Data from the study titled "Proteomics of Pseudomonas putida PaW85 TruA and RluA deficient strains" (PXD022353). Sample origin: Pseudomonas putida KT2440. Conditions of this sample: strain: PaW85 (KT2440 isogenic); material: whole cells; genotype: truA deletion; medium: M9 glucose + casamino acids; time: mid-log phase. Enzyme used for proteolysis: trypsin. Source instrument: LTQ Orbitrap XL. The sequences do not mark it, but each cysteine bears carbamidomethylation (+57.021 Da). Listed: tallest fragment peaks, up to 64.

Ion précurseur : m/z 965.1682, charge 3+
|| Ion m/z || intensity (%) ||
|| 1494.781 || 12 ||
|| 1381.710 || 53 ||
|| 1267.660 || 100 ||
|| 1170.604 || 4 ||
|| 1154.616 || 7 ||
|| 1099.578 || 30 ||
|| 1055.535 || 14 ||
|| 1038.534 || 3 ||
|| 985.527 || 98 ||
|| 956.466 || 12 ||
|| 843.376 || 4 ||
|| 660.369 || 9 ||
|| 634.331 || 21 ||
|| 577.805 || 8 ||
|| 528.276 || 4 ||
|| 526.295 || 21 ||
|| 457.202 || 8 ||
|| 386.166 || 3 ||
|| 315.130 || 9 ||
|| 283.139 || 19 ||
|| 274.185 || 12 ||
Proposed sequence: AENAATADVLVVSSAINPANPEVATALER
Probability: 0.99
Calculated mass: 2892.4829 Da
Precursor error: -0.0 ppm
Matched intensity: 89%
Bonds covered: 14 of 28
Taxon: Pseudomonas putida
Order not shown by the fragments: A1-N3, T6-V9, S13-A15, P21-V23, A24-R29
Identified fragments:
283.139	internal NPA
315.130	b3
386.166	b4
457.202	b5
634.331	y12^2
660.369	y6
843.376	b9
956.466	b10
985.527	y9
1055.535	b11
1099.578	y10
1154.616	b12
1170.604	y11
1267.660	y12
1381.710	y13
1494.781	y14